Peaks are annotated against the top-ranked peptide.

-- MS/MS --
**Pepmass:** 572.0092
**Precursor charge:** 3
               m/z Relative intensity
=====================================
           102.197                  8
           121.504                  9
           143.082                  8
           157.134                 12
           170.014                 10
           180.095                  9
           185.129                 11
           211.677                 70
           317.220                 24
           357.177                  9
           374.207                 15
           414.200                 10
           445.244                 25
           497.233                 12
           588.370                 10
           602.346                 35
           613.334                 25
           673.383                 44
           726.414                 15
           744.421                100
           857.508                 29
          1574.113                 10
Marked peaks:
y3 +GIK: 317.220
y6 +GLD: 602.346
y7 +A: 673.383
b3 +PYL: 374.207
b4 +A: 445.244
b7 +LSV: 744.421
b8 +L: 857.508
b7-H2O: 726.414
AA internal: 143.082
LA-CO internal: 157.134
LA internal: 185.129
AGLD internal: 357.177
Suggested sequence: PYLALSVLLAAGLDGIK (high, 90%)
Modifications: none
Molecular formula: C81H136N18O22
Theoretical neutral mass: 1713.0077 Da
Precursor error: -1.1 ppm
Bonds covered: 7 of 16
Organism: Bacillus subtilis
Termini: one end was not made by the enzyme

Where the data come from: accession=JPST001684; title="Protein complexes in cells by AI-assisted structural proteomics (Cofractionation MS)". Sample from Bacillus subtilis subsp. subtilis str. 168. Experimental condition: strain: 168. The digestion used trypsin. These spectra were measured on Q Exactive.